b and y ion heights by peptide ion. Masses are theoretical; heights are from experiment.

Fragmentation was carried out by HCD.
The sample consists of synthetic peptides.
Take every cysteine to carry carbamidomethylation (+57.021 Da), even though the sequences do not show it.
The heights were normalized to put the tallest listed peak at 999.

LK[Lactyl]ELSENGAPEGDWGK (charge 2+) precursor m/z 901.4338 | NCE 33
147.113 396 y1
204.134 181 y2
314.207 716 b2
390.214 358 y3
443.250 727 b3
562.262 290 y5
788.357 999 y7
859.394 131 y8
1030.459 172 y10
1246.533 190 y12

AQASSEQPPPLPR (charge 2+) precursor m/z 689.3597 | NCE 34
175.119 291 y1
200.103 380 b2
271.140 141 b3
272.172 155 y2
338.711 40 y6(2+)
358.172 32 b4
385.256 16 y3
445.204 70 b5
482.309 47 y4
574.247 48 b6
579.361 190 y5
676.414 999 y6
804.473 179 y7
933.515 104 y8
1020.547 172 y9
1107.579 250 y10
1178.616 365 y11

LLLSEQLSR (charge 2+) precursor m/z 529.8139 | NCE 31
175.119 128 y1
227.175 656 b2
252.150 2 y4(2+)
262.151 71 y2
316.672 10 y5(2+)
340.259 30 b3
360.188 10 y6(2+)
375.235 57 y3
416.730 39 y7(2+)
427.292 11 b4
473.272 14 y8(2+)
503.294 116 y4
556.334 2 b5
632.336 203 y5
684.393 8 b6
719.368 703 y6
832.452 999 y7
884.509 1 b8
945.536 131 y8

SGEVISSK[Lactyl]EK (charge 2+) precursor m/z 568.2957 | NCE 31
145.061 394 b2
147.113 720 y1
274.103 999 b3
276.155 122 y2
373.172 665 b4
382.213 36 y6(2+)
430.722 7 b8(2+)
476.271 140 y3
495.243 56 b9(2+)
563.304 157 y4
650.336 721 y5
660.320 40 b7
763.420 304 y6
862.488 125 y7
991.531 11 y8

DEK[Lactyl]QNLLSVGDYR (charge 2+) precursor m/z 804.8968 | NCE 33
175.119 175 y1
245.077 100 b2
338.182 999 y2
445.193 351 b3
453.209 59 y3
510.231 266 y4
573.251 37 b4
609.299 163 y5
687.294 52 b5
696.331 821 y6
800.378 142 b6
809.415 662 y7
913.463 22 b7
922.499 288 y8
1036.542 624 y9
1164.601 343 y10
1364.717 53 y11

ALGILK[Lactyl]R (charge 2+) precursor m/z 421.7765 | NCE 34
175.119 194 y1
185.128 140 b2
242.150 90 b3
301.205 4 y4(2+)
355.234 7 b4
375.235 82 y2
488.319 317 y3
601.403 91 y4
658.425 999 y5
771.509 43 y6

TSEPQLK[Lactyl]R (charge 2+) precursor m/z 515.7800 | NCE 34
175.119 999 y1
189.087 120 b2
357.219 288 y5(2+)
375.235 115 y2
488.319 148 y3
616.378 102 y4
713.430 927 y5
842.473 110 y6

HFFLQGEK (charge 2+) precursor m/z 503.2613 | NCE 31
147.113 999 y1
273.147 92 b4(2+)
276.155 162 y2
285.135 695 b2
333.177 556 y3
337.176 53 b5(2+)
430.208 104 b7(2+)
432.203 320 b3
461.235 231 y4
545.287 176 b4
574.320 210 y5
673.346 52 b5
721.388 699 y6
730.367 107 b6
859.410 35 b7
868.456 354 y7

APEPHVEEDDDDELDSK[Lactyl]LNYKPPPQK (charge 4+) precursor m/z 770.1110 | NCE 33
147.113 121 y1
169.097 87 b2
266.629 10 b5(2+)
275.171 17 y2
298.140 79 b3
372.224 155 y3
380.685 19 b7(2+)
395.193 21 b4
445.206 29 b8(2+)
469.277 209 y4
486.269 38 y8(2+)
502.720 25 b9(2+)
532.251 54 b5
542.811 47 y9(2+)
560.233 58 b10(2+)
566.330 999 y5
617.747 60 b11(2+)
631.320 85 b6
642.869 93 y10(2+)
675.260 143 b12(2+)
686.385 207 y11(2+)
694.425 139 y6
739.781 47 b13(2+)
743.899 428 y12(2+)
760.362 60 b7
800.441 978 y13(2+)
849.398 262 y21(3+)
853.837 18 b15(2+)
857.488 105 y7
864.962 67 y14(2+)
889.405 66 b8
922.475 78 y15(2+)
927.435 33 y23(3+)
971.531 283 y8
979.989 25 y16(2+)
1004.432 44 b9
1037.502 15 y17(2+)
1084.615 199 y9
1119.459 59 b10
1224.058 17 y20(2+)
1234.486 64 b11
1284.731 17 y10
1349.513 137 b12
1371.763 32 y11
1478.555 116 b13
1486.790 23 y12

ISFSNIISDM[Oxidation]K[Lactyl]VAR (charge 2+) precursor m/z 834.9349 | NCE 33
175.119 964 y1
201.123 587 b2
246.156 139 y2
345.224 212 y3
549.267 359 b5
662.351 177 b6
692.376 123 y5
807.403 237 y6
894.435 814 y7
1007.519 999 y8
1120.603 333 y9
1234.646 241 y10
1321.678 330 y11